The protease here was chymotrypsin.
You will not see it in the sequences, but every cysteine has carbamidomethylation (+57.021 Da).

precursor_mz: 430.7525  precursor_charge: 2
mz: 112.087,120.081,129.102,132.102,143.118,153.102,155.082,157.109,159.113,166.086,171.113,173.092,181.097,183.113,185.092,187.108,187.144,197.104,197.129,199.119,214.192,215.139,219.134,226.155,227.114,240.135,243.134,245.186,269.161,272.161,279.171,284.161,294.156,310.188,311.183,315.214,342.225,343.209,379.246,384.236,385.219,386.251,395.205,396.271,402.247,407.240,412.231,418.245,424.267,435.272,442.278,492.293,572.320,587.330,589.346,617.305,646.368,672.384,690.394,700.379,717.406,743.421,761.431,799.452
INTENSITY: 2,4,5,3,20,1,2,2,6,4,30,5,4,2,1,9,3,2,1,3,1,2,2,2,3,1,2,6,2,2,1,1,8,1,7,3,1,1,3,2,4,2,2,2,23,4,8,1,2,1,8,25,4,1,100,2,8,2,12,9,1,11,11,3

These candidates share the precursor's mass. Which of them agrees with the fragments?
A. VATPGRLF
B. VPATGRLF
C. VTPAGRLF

A = VATPGRLF. Ion matches (b and y): 9 for A, 6 for B and 5 for C.

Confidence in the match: very high
Interpreted peaks: Imm-R-NH3 112.087; Imm-F 120.081; a2 143.118; b2-H2O 153.102; int. PG 155.082; y1 166.086; b2 171.113; int. AT 173.092; b3 272.161; y2 279.171; int. PGR 311.183; int. TPGR 412.231; y3-NH3 418.245; int. PGRL 424.267; y3 435.272; y4 492.293; y5-NH3 572.320; y5 589.346; y6-H2O 672.384; y6 690.394; y7-H2O 743.421; y7 761.431